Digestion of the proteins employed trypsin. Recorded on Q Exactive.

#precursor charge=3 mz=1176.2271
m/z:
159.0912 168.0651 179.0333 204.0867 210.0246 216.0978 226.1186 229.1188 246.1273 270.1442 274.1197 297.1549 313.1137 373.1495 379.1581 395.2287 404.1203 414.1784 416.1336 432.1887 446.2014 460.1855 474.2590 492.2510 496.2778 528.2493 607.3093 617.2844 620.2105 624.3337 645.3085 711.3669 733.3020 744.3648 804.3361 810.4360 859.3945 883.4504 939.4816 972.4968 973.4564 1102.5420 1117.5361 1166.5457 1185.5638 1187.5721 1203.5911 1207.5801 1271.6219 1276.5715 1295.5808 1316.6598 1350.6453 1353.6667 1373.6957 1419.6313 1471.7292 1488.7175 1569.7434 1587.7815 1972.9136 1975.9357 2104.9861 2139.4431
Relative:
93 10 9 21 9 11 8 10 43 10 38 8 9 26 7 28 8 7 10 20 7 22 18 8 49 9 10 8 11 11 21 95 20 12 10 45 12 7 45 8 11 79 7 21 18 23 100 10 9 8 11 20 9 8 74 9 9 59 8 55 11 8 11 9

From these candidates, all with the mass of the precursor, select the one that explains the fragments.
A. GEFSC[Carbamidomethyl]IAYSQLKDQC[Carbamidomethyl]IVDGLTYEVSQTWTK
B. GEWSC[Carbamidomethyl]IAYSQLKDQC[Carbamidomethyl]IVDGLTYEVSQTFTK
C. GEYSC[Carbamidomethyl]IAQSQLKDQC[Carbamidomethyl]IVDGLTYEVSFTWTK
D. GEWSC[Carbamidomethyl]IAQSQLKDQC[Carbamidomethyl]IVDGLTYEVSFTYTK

Pick B, GEWSC[Carbamidomethyl]IAYSQLKDQC[Carbamidomethyl]IVDGLTYEVSQTFTK. How many b and y ions match? 0 for A, 18 for B, 1 for C and 5 for D.

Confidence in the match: 99%
Interpreted peaks:
1203.5911: y10
711.3669: y6
159.0912: imm. W
1102.5420: y9
1373.6957: y12
1488.7175: y13
1587.7815: y14
496.2778: y4
810.4360: y7
939.4816: y8
274.1197: int WS
395.2287: y3
373.1495: b3
460.1855: b4
1316.6598: y11
432.1887: a4
733.3020: b6
1185.5638: y10-H2O
216.0978: int SQ
624.3337: y5
1295.5808: b11
620.2105: b5
804.3361: b7
607.3093: y5-NH3
229.1188: int EV
1271.6219: y22-H2O++
404.1203: int DQC[Carbamidomethyl]
1353.6667: y23-NH3++